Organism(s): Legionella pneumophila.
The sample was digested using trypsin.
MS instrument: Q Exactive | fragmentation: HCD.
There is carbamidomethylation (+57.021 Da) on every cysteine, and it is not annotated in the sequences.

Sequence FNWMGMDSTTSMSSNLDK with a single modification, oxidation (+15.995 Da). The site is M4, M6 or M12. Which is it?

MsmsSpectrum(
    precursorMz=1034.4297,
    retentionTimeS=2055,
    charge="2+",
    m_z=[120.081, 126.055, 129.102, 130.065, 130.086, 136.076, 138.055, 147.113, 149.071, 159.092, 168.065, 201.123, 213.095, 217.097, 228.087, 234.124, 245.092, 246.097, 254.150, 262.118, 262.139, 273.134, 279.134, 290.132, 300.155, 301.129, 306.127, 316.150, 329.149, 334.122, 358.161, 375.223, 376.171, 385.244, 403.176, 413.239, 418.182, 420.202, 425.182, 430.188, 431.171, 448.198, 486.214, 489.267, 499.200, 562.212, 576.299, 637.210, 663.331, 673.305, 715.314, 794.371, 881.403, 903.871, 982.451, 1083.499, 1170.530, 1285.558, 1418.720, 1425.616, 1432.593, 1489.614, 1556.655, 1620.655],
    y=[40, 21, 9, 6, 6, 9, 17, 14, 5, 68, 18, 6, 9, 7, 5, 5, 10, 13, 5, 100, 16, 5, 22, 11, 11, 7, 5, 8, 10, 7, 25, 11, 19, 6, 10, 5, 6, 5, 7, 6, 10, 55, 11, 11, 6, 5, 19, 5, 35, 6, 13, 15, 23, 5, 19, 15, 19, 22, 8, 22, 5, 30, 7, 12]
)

The residue carrying it is M6: FNWMGM[Oxidation]DSTTSMSSNLDK. M6, not M4, is consistent with y13 at 1432.593 and y14 at 1489.614. The site that agrees with y8 at 881.403, y11 at 1170.530 and y12 at 1285.558 is M6 and not M12.

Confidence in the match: 99%
Identified fragments: {"y1": 147.11, "y2": 262.14, "y3": 375.22, "y4": 489.27, "y5": 576.30, "y6": 663.33, "y7": 794.37, "y8": 881.40, "y9": 982.45, "y10": 1083.50, "y11": 1170.53, "y12": 1285.56, "y13": 1432.59, "y14": 1489.61, "y15": 1620.66, "y16^2": 903.87, "b2": 262.12, "b3": 448.20, "y1-18": 129.10, "y1-17": 130.09, "y14-64": 1425.62, "y15-64": 1556.66, "b2-17": 245.09, "b3-18": 430.19, "b3-17": 431.17, "b4-17": 562.21, "a2": 234.12, "a3": 420.20, "int NW-28": 273.13, "int NW": 301.13, "immonium F": 120.08, "immonium W": 159.09}